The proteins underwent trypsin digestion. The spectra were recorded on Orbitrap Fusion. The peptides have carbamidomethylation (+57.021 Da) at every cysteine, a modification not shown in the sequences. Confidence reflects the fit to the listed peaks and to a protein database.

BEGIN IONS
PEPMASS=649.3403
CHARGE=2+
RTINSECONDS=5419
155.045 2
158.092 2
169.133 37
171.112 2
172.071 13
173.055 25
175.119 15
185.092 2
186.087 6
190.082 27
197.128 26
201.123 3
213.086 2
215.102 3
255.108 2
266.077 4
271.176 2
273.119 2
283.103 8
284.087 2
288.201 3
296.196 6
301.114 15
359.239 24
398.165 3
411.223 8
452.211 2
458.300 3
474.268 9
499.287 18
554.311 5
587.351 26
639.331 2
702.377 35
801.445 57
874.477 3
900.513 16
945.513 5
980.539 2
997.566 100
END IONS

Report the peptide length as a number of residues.
12 residues in total.

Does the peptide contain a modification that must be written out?
No, none to report.

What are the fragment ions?
- 155.045: b(2)-H2O
- 158.092: y(1)-NH3
- 169.133: internal PV-CO
- 173.055: b(2)
- 175.119: y(1)
- 186.087: internal GQ
- 197.128: internal PV
- 215.102: internal VD
- 271.176: y(2)-NH3
- 273.119: a(3)
- 283.103: b(3)-H2O
- 284.087: b(3)-NH3
- 288.201: y(2)
- 296.196: internal PVV
- 301.114: b(3)
- 359.239: y(3)
- 398.165: b(4)
- 411.223: internal PVVD
- 474.268: y(4)
- 499.287: y(9)^2
- 554.311: y(10)-H2O^2
- 587.351: y(5)
- 639.331: internal PVVDID
- 702.377: y(6)
- 801.445: y(7)
- 900.513: y(8)
- 980.539: y(9)-NH3
- 997.566: y(9)

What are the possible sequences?
DGQPVVDIDALR (confident)

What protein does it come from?
NADH-quinone oxidoreductase subunit N (nuoN, Q5LPT6, Ruegeria pomeroyi), residues 348 to 359.

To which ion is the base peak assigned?
Assignment for m/z 997.566: y(9), i.e. the last 9 residues (PVVDIDALR), charge 1+.

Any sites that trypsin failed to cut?
Zero.

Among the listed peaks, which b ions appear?
b2, b3 and b4.